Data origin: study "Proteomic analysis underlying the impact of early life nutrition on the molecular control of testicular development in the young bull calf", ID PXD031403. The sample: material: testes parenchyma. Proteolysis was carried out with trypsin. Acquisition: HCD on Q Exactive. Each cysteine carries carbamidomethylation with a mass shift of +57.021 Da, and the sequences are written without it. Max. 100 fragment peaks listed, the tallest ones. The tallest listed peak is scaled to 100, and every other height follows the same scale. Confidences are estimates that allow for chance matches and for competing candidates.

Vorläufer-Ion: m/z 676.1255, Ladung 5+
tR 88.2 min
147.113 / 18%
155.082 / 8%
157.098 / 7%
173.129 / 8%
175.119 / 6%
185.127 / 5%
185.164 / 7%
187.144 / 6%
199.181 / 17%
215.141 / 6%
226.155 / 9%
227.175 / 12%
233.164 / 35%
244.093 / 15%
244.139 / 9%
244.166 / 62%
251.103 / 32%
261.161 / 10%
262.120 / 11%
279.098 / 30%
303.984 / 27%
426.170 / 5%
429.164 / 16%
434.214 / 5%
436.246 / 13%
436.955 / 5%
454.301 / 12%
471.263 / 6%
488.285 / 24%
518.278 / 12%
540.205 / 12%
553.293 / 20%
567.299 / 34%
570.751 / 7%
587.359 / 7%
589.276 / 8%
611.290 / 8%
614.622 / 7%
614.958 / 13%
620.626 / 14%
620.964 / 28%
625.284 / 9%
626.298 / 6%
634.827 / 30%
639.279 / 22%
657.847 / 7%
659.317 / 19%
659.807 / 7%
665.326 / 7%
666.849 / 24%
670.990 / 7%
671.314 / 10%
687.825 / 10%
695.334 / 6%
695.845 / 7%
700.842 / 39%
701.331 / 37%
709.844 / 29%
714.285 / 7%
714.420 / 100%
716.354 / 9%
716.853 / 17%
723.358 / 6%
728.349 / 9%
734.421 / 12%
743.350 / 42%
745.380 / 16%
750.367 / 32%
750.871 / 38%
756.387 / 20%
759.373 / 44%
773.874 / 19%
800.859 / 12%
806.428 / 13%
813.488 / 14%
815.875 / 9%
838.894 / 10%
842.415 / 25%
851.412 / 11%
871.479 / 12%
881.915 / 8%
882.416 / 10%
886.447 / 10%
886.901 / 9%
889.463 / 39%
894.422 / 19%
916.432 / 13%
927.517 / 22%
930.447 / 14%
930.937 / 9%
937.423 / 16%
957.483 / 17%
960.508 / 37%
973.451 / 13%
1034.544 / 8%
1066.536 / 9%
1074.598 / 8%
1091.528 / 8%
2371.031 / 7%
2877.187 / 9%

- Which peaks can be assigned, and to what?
  y(1) +K = 147.11, y(2) +P = 244.17, y(4) +PF = 488.29, y(5) +V = 587.36, y(6) +F = 734.42, y(7) +H = 871.48, y(7)²⁺ = 436.25, y(8) +Y = 1034.54, y(9)²⁺ +A = 553.29, y(10)²⁺ +Y = 634.83, y(11)²⁺ +Y = 716.35, y(12)²⁺ +D = 773.87, y(14)²⁺ +SE = 881.92, y(15)²⁺ +P = 930.45, y(15)³⁺ = 620.63, b(2) +FL = 261.16, b(9) = 1091.53, b(11)²⁺ +PE = 659.32, b(12)²⁺ +T = 709.84, b(13)²⁺ +V = 759.37, b(15)²⁺ +PS = 851.41, b(17)²⁺ +ED = 973.45, y(2)-H2O = 226.16, y(4)-NH3 = 471.26, b(6)-H2O = 728.35, b(12)-H2O²⁺ = 700.84, b(12)-NH3²⁺ = 701.33, b(13)-H2O²⁺ = 750.37, b(13)-NH3²⁺ = 750.87, b(15)-H2O²⁺ = 842.42, a(2) = 233.16, int PSED = 429.16, y(15)³⁺ iso1 = 620.96, y(14)²⁺ iso1 = 882.42

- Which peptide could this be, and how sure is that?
  - FLEDQIAHHPETVPSEDYYAYHFVPFPK	0.99
Probable second peptide in the scan: DYFNVPYPLPK (2+, m/z 676.85): b(2) = 279.10, b(3) = 426.17, y(4) = 454.30, b(4) = 540.21, b(5) = 639.28, y(6) = 714.42, y(7) = 813.49, y(9) = 1074.60